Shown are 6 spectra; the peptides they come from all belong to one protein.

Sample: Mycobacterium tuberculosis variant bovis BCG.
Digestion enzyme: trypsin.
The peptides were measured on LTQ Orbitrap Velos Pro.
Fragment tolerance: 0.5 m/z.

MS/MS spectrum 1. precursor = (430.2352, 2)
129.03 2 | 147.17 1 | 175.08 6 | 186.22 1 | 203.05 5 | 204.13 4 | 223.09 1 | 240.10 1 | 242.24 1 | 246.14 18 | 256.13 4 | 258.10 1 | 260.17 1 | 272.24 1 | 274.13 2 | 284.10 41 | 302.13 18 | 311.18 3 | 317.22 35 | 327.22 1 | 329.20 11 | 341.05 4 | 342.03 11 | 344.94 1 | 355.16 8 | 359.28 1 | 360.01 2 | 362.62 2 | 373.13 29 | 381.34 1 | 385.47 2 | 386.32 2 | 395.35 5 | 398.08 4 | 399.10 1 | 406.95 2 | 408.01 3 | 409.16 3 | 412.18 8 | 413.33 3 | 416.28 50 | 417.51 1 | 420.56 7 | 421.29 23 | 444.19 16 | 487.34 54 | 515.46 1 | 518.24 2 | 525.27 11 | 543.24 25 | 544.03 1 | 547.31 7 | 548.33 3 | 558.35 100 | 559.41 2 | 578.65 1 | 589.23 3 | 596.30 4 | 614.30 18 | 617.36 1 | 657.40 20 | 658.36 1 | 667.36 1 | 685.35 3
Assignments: y_2 +AR at 246.14, y_3 +A at 317.22, y_4 +V at 416.28, y_5 +A at 487.34, y_6 +A at 558.35, y_7 +V at 657.40, y_7^2+ at 329.20, b_2 +DS at 203.05, b_3 +V at 302.13, b_4 +A at 373.13, b_5 +A at 444.19, b_6 +V at 543.24, b_7 +A at 614.30, b_8 +A at 685.35, b_3-H2O at 284.10, b_4-H2O at 355.16, b_6-H2O at 525.27, b_7-H2O at 596.30, parent-H2O^2+ at 421.29, y_6 isotope at 559.41, y_7 isotope at 658.36
Candidate: DSVAAVAAR, probability 99%

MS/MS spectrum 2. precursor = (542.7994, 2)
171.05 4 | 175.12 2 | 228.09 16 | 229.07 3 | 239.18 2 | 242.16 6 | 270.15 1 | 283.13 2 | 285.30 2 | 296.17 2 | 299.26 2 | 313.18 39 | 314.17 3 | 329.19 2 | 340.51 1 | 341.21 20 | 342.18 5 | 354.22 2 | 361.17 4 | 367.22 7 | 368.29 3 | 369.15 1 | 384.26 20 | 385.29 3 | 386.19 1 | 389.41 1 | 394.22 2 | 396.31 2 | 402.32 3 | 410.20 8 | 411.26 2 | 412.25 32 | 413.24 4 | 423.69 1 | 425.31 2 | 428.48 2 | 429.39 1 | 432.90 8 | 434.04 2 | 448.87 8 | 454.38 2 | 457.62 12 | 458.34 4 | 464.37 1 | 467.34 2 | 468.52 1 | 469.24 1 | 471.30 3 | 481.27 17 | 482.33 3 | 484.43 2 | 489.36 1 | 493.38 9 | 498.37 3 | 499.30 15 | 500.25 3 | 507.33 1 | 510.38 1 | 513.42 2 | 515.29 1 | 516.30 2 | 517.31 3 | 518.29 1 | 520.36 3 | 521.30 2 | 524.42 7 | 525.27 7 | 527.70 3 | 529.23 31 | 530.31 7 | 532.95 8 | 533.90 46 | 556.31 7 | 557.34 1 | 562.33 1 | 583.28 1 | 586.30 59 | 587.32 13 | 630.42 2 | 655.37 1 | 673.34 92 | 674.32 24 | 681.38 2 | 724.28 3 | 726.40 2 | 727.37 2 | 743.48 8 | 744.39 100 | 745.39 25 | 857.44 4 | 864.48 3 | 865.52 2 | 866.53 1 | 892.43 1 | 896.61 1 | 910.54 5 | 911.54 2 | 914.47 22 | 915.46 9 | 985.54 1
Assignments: y_1 +R at 175.12, y_2 +W at 361.17, y_4 +PA at 529.23, y_5 +G at 586.30, y_6 +S at 673.34, y_7 +A at 744.39, y_8 +L at 857.44, y_9 +G at 914.47, y_9^2+ at 457.62, y_10^2+ +A at 493.38, b_2 +VA at 171.05, b_3 +G at 228.09, b_4 +L at 341.21, b_5 +A at 412.25, b_6 +S at 499.30, b_7 +G at 556.31, b_9 +PA at 724.28, b_10 +W at 910.54, y_7-H2O at 726.40, y_9-H2O^2+ at 448.87, b_6-H2O at 481.27, a_4 at 313.18, a_5 at 384.26, a_6 at 471.30, parent-H2O^2+ at 533.90, b_5 isotope at 413.24, b_6-H2O isotope at 482.33, b_6 isotope at 500.25, y_4 isotope at 530.31, b_7 isotope at 557.34, y_5 isotope at 587.32, y_6 isotope at 674.32, y_7 isotope at 745.39, b_10 isotope at 911.54, y_9 isotope at 915.46
Candidate: VAGLASGPAWR, probability 99%

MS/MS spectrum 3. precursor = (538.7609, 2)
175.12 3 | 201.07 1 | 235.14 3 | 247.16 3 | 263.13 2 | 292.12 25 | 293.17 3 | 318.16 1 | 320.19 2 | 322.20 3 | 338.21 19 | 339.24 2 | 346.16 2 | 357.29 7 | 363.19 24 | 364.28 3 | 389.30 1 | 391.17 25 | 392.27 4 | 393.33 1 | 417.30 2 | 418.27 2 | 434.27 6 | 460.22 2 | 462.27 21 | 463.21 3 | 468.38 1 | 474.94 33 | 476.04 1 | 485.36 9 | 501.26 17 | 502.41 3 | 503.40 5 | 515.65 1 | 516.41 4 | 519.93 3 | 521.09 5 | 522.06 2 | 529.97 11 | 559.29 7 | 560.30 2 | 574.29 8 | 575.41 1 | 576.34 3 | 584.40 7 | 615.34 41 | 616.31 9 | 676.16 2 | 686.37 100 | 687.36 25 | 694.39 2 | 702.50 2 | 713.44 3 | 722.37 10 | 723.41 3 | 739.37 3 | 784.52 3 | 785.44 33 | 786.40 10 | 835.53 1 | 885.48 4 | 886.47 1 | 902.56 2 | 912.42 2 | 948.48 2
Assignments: y_1 +R at 175.12, y_2 +Y at 338.21, y_3 +Y at 501.26, y_4 +N at 615.34, y_5 +A at 686.37, y_6 +V at 785.44, y_7 +Y at 948.48, y_7^2+ at 474.94, y_8^2+ +G at 503.40, b_3 +AGY at 292.12, b_4 +V at 391.17, b_5 +A at 462.27, b_6 +N at 576.34, b_7 +Y at 739.37, b_6-NH3 at 559.29, b_7-NH3 at 722.37, b_8-NH3 at 885.48, a_4 at 363.19, a_5 at 434.27, parent-H2O^2+ at 529.97, b_4 isotope at 392.27, b_5 isotope at 463.21, y_3 isotope at 502.41, b_6-NH3 isotope at 560.30, y_4 isotope at 616.31, y_5 isotope at 687.36, b_7-NH3 isotope at 723.41, y_6 isotope at 786.40, b_8-NH3 isotope at 886.47
Candidate: AGYVANYYR, probability 99%

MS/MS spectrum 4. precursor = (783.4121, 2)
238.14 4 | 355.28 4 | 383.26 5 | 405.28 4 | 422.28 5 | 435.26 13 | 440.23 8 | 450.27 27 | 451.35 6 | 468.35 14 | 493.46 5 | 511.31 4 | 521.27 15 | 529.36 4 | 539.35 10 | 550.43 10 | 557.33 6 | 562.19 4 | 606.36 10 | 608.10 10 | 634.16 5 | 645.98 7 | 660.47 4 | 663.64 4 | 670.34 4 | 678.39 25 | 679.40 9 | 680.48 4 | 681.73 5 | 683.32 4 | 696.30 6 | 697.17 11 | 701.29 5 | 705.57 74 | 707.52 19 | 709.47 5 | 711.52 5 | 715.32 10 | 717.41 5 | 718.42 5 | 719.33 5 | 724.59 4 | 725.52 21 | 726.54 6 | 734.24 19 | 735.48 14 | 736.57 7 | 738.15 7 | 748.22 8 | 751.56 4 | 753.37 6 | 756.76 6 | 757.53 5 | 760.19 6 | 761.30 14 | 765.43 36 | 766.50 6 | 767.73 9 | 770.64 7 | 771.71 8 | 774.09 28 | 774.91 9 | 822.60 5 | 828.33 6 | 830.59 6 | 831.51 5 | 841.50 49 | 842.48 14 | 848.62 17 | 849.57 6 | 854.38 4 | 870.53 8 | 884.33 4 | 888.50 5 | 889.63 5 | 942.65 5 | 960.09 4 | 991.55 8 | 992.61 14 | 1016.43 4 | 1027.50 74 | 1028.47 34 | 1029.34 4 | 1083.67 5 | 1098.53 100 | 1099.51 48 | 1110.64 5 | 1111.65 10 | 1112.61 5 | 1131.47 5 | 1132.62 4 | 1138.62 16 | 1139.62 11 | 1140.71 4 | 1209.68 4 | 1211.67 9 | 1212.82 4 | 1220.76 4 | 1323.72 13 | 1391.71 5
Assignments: y_3 +FLR at 435.26, y_4 +D at 550.43, y_5 +Q at 678.39, y_6 +Y at 841.50, y_7 +W at 1027.50, y_8 +A at 1098.53, y_9 +I at 1211.67, y_9^2+ at 606.36, y_11^2+ +PT at 705.57, y_12^2+ +G at 734.24, b_4 at 355.28, b_5 +I at 468.35, b_6 +A at 539.35, b_7 +W at 725.52, b_8 +Y at 888.50, y_5-H2O at 660.47, b_5-H2O at 450.27, b_6-H2O at 521.27, b_8-H2O at 870.53, a_5 at 440.23, a_6 at 511.31, b_5-H2O isotope at 451.35, y_5 isotope at 679.40, b_7 isotope at 726.54, y_6 isotope at 842.48, y_7 isotope at 1028.47, y_8 isotope at 1099.51, y_9 isotope at 1212.82
Candidate: VGPTIAWYQDFLR, probability 99%

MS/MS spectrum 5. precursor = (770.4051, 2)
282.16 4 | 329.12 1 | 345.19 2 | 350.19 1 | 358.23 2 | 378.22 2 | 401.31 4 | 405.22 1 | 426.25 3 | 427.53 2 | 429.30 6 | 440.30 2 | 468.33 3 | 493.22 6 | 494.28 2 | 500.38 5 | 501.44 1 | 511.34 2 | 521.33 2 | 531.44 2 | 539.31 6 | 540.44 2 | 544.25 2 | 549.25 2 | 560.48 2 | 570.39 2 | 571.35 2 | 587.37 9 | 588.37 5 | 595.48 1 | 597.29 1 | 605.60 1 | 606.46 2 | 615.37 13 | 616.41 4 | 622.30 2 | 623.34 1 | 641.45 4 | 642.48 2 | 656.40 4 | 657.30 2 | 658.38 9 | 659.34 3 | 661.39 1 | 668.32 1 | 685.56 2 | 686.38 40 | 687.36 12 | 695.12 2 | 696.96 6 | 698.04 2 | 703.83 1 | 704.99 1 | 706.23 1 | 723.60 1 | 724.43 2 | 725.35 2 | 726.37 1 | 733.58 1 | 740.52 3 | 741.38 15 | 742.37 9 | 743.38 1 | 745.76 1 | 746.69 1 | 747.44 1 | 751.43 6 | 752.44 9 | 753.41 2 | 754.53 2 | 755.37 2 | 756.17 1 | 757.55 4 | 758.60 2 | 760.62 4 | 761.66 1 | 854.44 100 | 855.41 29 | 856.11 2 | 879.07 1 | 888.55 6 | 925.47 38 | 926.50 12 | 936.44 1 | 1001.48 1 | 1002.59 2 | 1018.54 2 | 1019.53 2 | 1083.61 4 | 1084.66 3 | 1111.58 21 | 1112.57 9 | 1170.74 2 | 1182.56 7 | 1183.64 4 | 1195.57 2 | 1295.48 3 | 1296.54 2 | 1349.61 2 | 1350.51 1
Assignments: y_3 +VAR at 345.19, y_7 at 757.55, y_8 +P at 854.44, y_9 +A at 925.47, y_10 +W at 1111.58, y_11 +A at 1182.56, y_13^2+ +PL at 696.96, b_4 at 429.30, b_5 +W at 615.37, b_6 +A at 686.38, a_4 at 401.31, a_5 at 587.37, a_6 at 658.38, b_5 isotope at 616.41, b_6 isotope at 687.36, y_7 isotope at 758.60, y_8 isotope at 855.41, y_9 isotope at 926.50, y_10 isotope at 1112.57, y_11 isotope at 1183.64
Candidate: FPLAWAPPEADVAR, probability 99%

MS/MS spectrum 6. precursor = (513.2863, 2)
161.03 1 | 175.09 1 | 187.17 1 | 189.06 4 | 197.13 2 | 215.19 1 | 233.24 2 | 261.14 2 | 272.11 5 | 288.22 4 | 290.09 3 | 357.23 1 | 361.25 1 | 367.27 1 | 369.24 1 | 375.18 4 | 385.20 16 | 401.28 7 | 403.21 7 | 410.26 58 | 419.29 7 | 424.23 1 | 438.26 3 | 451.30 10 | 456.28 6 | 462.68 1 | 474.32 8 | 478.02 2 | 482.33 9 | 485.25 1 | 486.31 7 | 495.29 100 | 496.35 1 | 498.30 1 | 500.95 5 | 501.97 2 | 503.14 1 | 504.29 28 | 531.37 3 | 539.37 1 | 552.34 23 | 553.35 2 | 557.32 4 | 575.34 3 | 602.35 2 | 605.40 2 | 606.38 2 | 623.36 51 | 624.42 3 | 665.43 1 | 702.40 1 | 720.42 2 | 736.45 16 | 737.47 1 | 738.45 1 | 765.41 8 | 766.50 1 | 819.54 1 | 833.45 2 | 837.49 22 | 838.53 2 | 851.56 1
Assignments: y_2 +LR at 288.22, y_3 +Y at 451.30, y_4 +T at 552.34, y_5 +A at 623.36, y_6 +I at 736.45, y_7 +T at 837.49, y_7^2+ at 419.29, b_2 +TS at 189.06, b_3 +T at 290.09, b_4 +I at 403.21, b_5 +A at 474.32, b_6 +T at 575.34, y_5-H2O at 605.40, y_7-H2O^2+ at 410.26, b_3-H2O at 272.11, b_4-H2O at 385.20, b_5-H2O at 456.28, b_6-H2O at 557.32, parent-H2O^2+ at 504.29, y_4 isotope at 553.35, y_5 isotope at 624.42, y_6 isotope at 737.47, y_7 isotope at 838.53
Candidate: TSTIATYLR, probability 99%

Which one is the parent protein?
Probable arabinosyltransferase A (embA, P9WNL9).

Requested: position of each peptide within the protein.
DSVAAVAAR (120-128), AGYVANYYR (287-295), VGPTIAWYQDFLR (489-501), VAGLASGPAWR (541-551), FPLAWAPPEADVAR (927-940), TSTIATYLR (1039-1047).

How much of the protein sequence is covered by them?
Coverage 6% (65/1094 residues).